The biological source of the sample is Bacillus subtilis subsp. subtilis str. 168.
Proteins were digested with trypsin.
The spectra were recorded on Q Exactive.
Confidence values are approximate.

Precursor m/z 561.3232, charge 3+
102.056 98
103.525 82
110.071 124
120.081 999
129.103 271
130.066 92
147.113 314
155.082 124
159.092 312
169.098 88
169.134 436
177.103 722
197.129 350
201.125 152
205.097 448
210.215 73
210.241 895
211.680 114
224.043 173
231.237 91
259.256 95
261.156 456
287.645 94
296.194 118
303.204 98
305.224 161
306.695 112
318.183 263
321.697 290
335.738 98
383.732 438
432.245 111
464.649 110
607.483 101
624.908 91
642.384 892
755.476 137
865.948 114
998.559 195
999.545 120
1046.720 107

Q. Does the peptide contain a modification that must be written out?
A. No, nothing to report.

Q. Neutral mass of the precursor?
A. 1680.948 Da, from (m/z − 1.00728) × 3.

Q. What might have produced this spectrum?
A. GFLAPVVNELPIEGVK
Match confidence: 0.99

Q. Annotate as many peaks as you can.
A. {"E immonium": 102.056, "F immonium": 120.081, "y(1)-H2O": 129.103, "y(1)": 147.113, "internal AP": 169.098, "internal PV-CO": 169.134, "a(2)": 177.103, "internal PV": 197.129, "b(2)": 205.097, "y(3)": 303.204, "b(3)": 318.183, "y(6) 2+": 321.697, "y(4)": 432.245, "y(6)": 642.384, "y(7)": 755.476, "y(9)": 998.559}

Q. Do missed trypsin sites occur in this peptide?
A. No, none.